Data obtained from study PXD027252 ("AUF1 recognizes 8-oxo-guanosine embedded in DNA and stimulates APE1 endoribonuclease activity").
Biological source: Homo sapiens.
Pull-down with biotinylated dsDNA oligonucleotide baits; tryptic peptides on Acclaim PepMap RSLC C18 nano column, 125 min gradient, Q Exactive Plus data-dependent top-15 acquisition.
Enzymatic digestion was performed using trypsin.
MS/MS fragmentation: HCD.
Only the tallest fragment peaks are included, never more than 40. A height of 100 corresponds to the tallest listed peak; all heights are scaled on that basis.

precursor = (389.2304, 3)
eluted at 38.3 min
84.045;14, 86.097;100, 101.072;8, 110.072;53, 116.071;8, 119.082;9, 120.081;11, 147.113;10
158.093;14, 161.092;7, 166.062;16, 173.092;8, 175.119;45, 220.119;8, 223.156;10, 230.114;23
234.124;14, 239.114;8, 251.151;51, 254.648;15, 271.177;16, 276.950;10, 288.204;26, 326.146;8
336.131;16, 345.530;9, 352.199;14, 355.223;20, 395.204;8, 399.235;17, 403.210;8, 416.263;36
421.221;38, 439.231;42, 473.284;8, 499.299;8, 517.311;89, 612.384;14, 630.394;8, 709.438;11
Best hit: LHTSPLTQIR, 99%
Modified residues: none
Chemical formula: C51H88N16O15
Calculated mass: 1164.6615 Da
Precursor error: +6.7 ppm
Explained intensity: 81%
Backbone bonds with an ion: 8 of 9
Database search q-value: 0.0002
Protein match: Peptidylprolyl isomerase domain and WD repeat-containing protein 1 (PPWD1, Q96BP3)
Position in protein: 221-230
Taxon: Homo sapiens
Measured neutral mass: 1164.669 Da
Order not shown by the fragments: L1-H2
Fragment matches: 84.045 is Imm-Q-NH3; 86.097 is Imm-L/I; 101.072 is Imm-Q; 110.072 is Imm-H; 158.093 is y1-NH3; 175.119 is y1; 220.119 is b4(2+); 223.156 is a2; 230.114 is internal TQ; 239.114 is internal HT; 251.151 is b2; 271.177 is y2-NH3; 288.204 is y2; 326.146 is internal HTS; 352.199 is b3; 355.223 is y6-H2O(2+); 399.235 is y3-NH3; 416.263 is y3; 421.221 is b4-H2O; 439.231 is b4; 499.299 is y4-H2O; 517.311 is y4; 612.384 is y5-H2O; 630.394 is y5; 709.438 is y6-H2O